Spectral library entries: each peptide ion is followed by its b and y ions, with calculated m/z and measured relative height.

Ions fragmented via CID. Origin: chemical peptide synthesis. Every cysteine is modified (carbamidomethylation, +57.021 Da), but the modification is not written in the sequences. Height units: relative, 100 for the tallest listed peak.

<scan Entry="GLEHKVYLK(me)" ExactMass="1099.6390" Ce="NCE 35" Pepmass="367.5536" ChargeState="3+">
<ms2>
  <Peak mz="161.128" intensity="4.0" label="y1"/>
  <Peak mz="171.113" intensity="19.0" label="b2"/>
  <Peak mz="219.111" intensity="1.0" label="b4^2+"/>
  <Peak mz="268.676" intensity="5.0" label="y4^2+"/>
  <Peak mz="274.213" intensity="8.0" label="y2"/>
  <Peak mz="283.158" intensity="2.0" label="b5^2+"/>
  <Peak mz="300.155" intensity="1.0" label="b3"/>
  <Peak mz="332.692" intensity="31.0" label="b6^2+"/>
  <Peak mz="401.253" intensity="69.0" label="y6^2+"/>
  <Peak mz="414.224" intensity="4.0" label="b7^2+"/>
  <Peak mz="437.276" intensity="34.0" label="y3"/>
  <Peak mz="465.774" intensity="100.0" label="y7^2+"/>
  <Peak mz="470.766" intensity="3.0" label="b8^2+"/>
  <Peak mz="522.316" intensity="2.0" label="y8^2+"/>
  <Peak mz="536.344" intensity="13.0" label="y4"/>
  <Peak mz="565.309" intensity="6.0" label="b5"/>
  <Peak mz="664.439" intensity="8.0" label="y5"/>
</ms2>
</scan>

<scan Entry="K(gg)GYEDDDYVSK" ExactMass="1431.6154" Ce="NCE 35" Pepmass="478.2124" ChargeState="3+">
<ms2>
  <Peak mz="147.113" intensity="5.0" label="y1"/>
  <Peak mz="232.119" intensity="1.0" label="b3^2+"/>
  <Peak mz="234.145" intensity="22.0" label="y2"/>
  <Peak mz="248.642" intensity="7.0" label="y4^2+"/>
  <Peak mz="296.640" intensity="10.0" label="b4^2+"/>
  <Peak mz="300.167" intensity="5.0" label="b2"/>
  <Peak mz="306.155" intensity="10.0" label="y5^2+"/>
  <Peak mz="333.213" intensity="45.0" label="y3"/>
  <Peak mz="354.153" intensity="25.0" label="b5^2+"/>
  <Peak mz="363.669" intensity="16.0" label="y6^2+"/>
  <Peak mz="411.667" intensity="100.0" label="b6^2+"/>
  <Peak mz="421.182" intensity="44.0" label="y7^2+"/>
  <Peak mz="463.230" intensity="27.0" label="b3"/>
  <Peak mz="469.180" intensity="56.0" label="b7^2+"/>
  <Peak mz="485.704" intensity="3.0" label="y8^2+"/>
  <Peak mz="496.277" intensity="36.0" label="y4"/>
  <Peak mz="550.712" intensity="35.0" label="b8^2+"/>
  <Peak mz="567.235" intensity="4.0" label="y9^2+"/>
  <Peak mz="592.273" intensity="27.0" label="b4"/>
  <Peak mz="595.746" intensity="4.0" label="y10^2+"/>
  <Peak mz="600.246" intensity="22.0" label="b9^2+"/>
  <Peak mz="611.304" intensity="34.0" label="y5"/>
  <Peak mz="643.762" intensity="9.0" label="b10^2+"/>
  <Peak mz="707.299" intensity="7.0" label="b5"/>
  <Peak mz="726.330" intensity="18.0" label="y6"/>
  <Peak mz="822.326" intensity="3.0" label="b6"/>
  <Peak mz="841.357" intensity="8.0" label="y7"/>
  <Peak mz="937.353" intensity="3.0" label="b7"/>
  <Peak mz="1100.417" intensity="1.0" label="b8"/>
</ms2>
</scan>

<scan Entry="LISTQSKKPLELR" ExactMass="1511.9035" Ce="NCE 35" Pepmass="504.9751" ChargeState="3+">
<ms2>
  <Peak mz="227.175" intensity="5.0" label="b2"/>
  <Peak mz="288.203" intensity="6.0" label="y2"/>
  <Peak mz="314.207" intensity="4.0" label="b3"/>
  <Peak mz="378.242" intensity="1.0" label="y6^2+"/>
  <Peak mz="443.771" intensity="1.0" label="b8^2+"/>
  <Peak mz="485.806" intensity="2.0" label="y8^2+"/>
  <Peak mz="549.835" intensity="1.0" label="y9^2+"/>
  <Peak mz="600.359" intensity="2.0" label="y10^2+"/>
  <Peak mz="613.361" intensity="4.0" label="b11^2+"/>
  <Peak mz="627.382" intensity="6.0" label="y5"/>
  <Peak mz="643.875" intensity="100.0" label="y11^2+"/>
  <Peak mz="700.417" intensity="8.0" label="y12^2+"/>
  <Peak mz="886.536" intensity="1.0" label="b8"/>
</ms2>
</scan>

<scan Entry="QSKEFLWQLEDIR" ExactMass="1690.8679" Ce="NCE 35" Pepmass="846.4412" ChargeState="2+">
<ms2>
  <Peak mz="288.203" intensity="100.0" label="y2"/>
  <Peak mz="344.193" intensity="1.6" label="b3"/>
  <Peak mz="387.211" intensity="3.2" label="y6^2+"/>
  <Peak mz="403.230" intensity="14.5" label="y3"/>
  <Peak mz="460.237" intensity="4.8" label="b7^2+"/>
  <Peak mz="473.235" intensity="1.6" label="b4"/>
  <Peak mz="532.273" intensity="19.4" label="y4"/>
  <Peak mz="536.793" intensity="3.2" label="y8^2+"/>
  <Peak mz="580.809" intensity="3.2" label="b9^2+"/>
  <Peak mz="610.327" intensity="6.5" label="y9^2+"/>
  <Peak mz="620.304" intensity="3.2" label="b5"/>
  <Peak mz="645.357" intensity="35.5" label="y5"/>
  <Peak mz="674.848" intensity="3.2" label="y10^2+"/>
  <Peak mz="702.843" intensity="8.1" label="b11^2+"/>
  <Peak mz="733.388" intensity="59.7" label="b6"/>
  <Peak mz="738.896" intensity="62.9" label="y11^2+"/>
  <Peak mz="759.385" intensity="3.2" label="b12^2+"/>
  <Peak mz="773.415" intensity="66.1" label="y6"/>
  <Peak mz="782.412" intensity="33.9" label="y12^2+"/>
  <Peak mz="919.467" intensity="30.6" label="b7"/>
  <Peak mz="959.495" intensity="79.1" label="y7"/>
  <Peak mz="1047.526" intensity="19.4" label="b8"/>
  <Peak mz="1072.579" intensity="32.3" label="y8"/>
  <Peak mz="1160.610" intensity="11.3" label="b9"/>
  <Peak mz="1219.647" intensity="35.5" label="y9"/>
  <Peak mz="1289.652" intensity="9.7" label="b10"/>
  <Peak mz="1348.690" intensity="24.2" label="y10"/>
  <Peak mz="1404.679" intensity="46.8" label="b11"/>
  <Peak mz="1476.785" intensity="4.8" label="y11"/>
  <Peak mz="1517.763" intensity="8.1" label="b12"/>
</ms2>
</scan>